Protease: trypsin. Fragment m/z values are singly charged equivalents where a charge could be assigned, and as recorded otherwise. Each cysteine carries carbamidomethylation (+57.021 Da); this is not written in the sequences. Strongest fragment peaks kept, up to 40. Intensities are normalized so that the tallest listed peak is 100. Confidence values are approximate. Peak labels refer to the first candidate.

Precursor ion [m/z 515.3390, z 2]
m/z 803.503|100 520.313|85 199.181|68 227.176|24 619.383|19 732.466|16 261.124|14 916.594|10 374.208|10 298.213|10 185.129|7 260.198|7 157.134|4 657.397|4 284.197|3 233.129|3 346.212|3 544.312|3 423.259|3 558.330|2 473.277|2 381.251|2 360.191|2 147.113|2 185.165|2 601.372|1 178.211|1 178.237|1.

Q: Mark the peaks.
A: 147.113 y1, 260.198 y2, 423.259 y3, 520.313 y4, 619.383 y5, 732.466 y6, 803.503 y7, 916.594 y8, 227.176 b2, 298.213 b3, 199.181 a2, 157.134 internal-IA-CO, 185.129 internal-IA, 233.129 internal-PY-CO, 261.124 internal-PY, 284.197 internal-AIV, 360.191 internal-VPY, 374.208 internal-PYI, 381.251 internal-AIVP, 473.277 internal-IVPY

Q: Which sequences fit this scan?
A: IIAIVPYIK
Estimated probability: 99%

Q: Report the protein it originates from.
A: DNA-directed RNA polymerase subunit beta (LOC118273727, A0A2H1WJP6, Spodoptera frugiperda), residues 256 to 264; it is shared, with other genes numbering 1.

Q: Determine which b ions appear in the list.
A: b2 and b3.

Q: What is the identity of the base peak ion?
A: The m/z 803.503 peak is y7, meaning the last 7 residues (AIVPYIK), charge 1+.

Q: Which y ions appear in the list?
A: y1, y2, y3, y4, y5, y6, y7 and y8.